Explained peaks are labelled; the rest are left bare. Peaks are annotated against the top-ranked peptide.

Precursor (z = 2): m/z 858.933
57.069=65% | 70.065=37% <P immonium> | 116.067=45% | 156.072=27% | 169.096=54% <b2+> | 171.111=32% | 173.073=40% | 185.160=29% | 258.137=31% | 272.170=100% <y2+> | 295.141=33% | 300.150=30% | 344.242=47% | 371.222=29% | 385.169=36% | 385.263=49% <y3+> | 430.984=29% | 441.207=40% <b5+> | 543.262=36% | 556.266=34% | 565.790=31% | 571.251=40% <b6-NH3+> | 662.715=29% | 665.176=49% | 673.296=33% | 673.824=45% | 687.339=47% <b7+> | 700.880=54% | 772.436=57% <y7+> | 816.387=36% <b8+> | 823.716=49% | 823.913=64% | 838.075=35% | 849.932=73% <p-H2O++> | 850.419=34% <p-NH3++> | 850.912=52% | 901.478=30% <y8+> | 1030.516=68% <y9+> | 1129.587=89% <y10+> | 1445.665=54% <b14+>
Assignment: APTNGFVEESQTAIPR
Chance of being right: 99%
Alternatives: nothing close
Modified residues: none | Calculated monoisotopic mass: 1715.8479 Da | Bonds covered: 8 of 15 | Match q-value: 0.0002

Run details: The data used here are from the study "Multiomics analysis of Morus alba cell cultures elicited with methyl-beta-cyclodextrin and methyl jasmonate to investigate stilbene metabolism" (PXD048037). The sample material stems from Morus alba. Conditions of this sample: material: suspension culture cells; extract: total protein, phenol extraction, tryptic digest; time: 72 h. Digestion: trypsin. Measured on 6550 iFunnel Q-TOF LC/MS (CID).